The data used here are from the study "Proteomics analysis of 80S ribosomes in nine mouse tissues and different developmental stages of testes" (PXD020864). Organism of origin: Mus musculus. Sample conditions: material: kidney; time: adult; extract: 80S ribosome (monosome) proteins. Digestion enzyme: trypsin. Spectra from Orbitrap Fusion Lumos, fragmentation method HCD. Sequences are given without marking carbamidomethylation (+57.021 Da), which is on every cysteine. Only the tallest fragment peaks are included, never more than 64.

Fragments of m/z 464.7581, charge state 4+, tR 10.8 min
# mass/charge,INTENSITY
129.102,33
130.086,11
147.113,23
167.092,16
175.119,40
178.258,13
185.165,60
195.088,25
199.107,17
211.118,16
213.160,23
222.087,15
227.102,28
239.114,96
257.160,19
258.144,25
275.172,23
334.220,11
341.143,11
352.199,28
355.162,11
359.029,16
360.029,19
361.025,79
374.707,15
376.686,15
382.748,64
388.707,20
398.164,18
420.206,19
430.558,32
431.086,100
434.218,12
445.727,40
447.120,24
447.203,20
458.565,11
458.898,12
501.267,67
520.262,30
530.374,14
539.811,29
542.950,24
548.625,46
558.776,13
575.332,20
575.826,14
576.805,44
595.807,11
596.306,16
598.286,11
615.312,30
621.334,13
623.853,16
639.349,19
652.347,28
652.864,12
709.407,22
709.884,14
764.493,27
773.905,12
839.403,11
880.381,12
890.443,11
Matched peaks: {"y1": 175.12, "y4": 530.37, "y5²⁺": 334.22, "y6": 764.49, "y6²⁺": 382.75, "y9²⁺": 539.81, "y10²⁺": 575.33, "y11²⁺": 623.85, "y14²⁺": 773.91, "y15³⁺": 548.63, "b2": 213.16, "a2": 185.17, "int PEN": 341.14, "int PENG": 398.16}
Ranking:
- VIPENGPAAQDPHKVKR [confident]
Mods: none
Cleavages seen: 9 of 16
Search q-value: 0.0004
From protein: 2-oxoglutarate dehydrogenase complex component E1 (Ogdh, Q60597)
Location: 884-900
Protein's organism: Mus musculus
Residues the ladder does not order: V1-I2, E4-G6, A9-D11, K14-K16
Looks chimeric with: THLSLSHNPEQK (3+), giving y1 147.11, b2 239.11, y2 275.17, b3 352.20, y4 501.27, y5 615.31, b6 639.35, y7 839.40, b8 890.44